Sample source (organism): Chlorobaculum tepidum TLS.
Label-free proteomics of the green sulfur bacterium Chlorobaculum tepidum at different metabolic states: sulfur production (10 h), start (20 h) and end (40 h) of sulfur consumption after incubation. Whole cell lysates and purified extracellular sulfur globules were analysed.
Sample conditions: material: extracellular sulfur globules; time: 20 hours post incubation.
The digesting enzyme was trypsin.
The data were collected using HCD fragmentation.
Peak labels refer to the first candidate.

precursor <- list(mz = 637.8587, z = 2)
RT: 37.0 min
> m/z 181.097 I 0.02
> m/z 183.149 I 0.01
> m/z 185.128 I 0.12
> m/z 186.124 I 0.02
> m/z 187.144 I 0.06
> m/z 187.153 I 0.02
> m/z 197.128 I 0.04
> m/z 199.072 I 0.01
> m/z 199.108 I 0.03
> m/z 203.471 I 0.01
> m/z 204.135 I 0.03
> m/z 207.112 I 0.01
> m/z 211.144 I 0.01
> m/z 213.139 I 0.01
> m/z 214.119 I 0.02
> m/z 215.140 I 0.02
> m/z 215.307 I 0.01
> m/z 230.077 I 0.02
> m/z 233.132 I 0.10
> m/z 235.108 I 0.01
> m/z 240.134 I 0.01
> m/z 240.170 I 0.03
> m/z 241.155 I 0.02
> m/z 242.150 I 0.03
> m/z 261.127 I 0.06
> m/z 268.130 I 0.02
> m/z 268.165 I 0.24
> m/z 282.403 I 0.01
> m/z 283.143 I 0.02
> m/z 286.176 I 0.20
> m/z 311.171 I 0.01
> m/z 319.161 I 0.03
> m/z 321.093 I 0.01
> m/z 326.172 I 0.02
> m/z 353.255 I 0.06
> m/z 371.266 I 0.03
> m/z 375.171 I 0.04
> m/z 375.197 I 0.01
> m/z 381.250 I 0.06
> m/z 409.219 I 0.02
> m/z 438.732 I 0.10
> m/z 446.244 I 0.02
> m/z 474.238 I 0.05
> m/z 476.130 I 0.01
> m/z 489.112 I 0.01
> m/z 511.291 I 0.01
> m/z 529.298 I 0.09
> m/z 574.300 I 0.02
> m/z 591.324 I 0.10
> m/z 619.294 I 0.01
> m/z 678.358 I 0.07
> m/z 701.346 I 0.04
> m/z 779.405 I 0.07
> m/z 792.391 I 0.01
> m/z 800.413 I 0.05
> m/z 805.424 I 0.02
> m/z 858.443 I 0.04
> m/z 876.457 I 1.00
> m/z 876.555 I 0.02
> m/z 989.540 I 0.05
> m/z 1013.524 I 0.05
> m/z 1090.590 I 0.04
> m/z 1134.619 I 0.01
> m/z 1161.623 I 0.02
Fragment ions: y5 (591.324), y6 (678.358), y7 (779.405), y8 (876.457), y8(2+) (438.732), y9 (989.540), y10 (1090.590), y11 (1161.623), b2 (185.128), b3 (286.176), y5-NH3 (574.300), y8-H2O (858.443), b3-H2O (268.165), b4-H2O (381.250), PT-H2O internal (181.097), LP-CO internal (183.149), TL-CO internal (187.144), TL-H2O internal (197.128), PT internal (199.108), LP internal (211.144), TL internal (215.140)
Proposed sequence: LATLPTSPGVYR
Certainty: confident
Competing matches: none
PTMs: none | Theoretical neutral mass: 1273.7030 Da | Share of listed intensity explained: 67% | Protein's organism: Chlorobaculum tepidum | Measured neutral mass: 1273.703 Da
Looks chimeric with: M[+15.9949]LNVVGDPIDGK (2+), giving y2 (204.135), b2 (261.127), y3 (319.161), b3 (375.171), b4 (474.238), y5 (529.298), y7 (701.346), y8 (800.413), y10 (1013.524)